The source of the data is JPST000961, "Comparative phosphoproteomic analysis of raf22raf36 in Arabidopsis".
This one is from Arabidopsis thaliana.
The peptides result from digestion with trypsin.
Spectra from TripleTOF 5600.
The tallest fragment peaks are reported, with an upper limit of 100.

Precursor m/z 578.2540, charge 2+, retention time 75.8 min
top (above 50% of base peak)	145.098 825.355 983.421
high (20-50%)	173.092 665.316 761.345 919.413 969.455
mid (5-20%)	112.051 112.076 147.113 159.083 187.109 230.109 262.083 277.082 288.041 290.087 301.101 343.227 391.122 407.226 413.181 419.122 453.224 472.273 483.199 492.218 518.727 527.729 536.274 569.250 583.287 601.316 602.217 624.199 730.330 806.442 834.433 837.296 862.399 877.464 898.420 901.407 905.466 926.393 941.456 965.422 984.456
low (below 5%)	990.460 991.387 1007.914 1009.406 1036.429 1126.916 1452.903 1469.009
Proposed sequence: TAGTC[Carbamidomethyl]EEM[Oxidation]IK, weak, 50%; alternatively TAGTC[Carbamidomethyl]EEM[Oxidation]LK, weak, 50%
These differ only by I and L, which have the same mass.
Explained peaks (first sequence):
147.113	y1
407.226	y3
536.274	y4
665.316	y5
825.355	y6
413.181	y6^2
926.393	y7
983.421	y8
492.218	y8^2
527.729	y9^2
173.092	b2
1009.406	b9
601.316	y5-CH4SO
761.345	y6-CH4SO
862.399	y7-CH4SO
965.422	y8-H2O
483.199	y8-H2O^2
990.460	y9-CH4SO
1036.429	y9-H2O
518.727	y9-H2O^2
602.217	b6-H2O
991.387	b9-H2O
145.098	a2
569.250	p-H2O^2
419.122	internal C[Carbamidomethyl]EE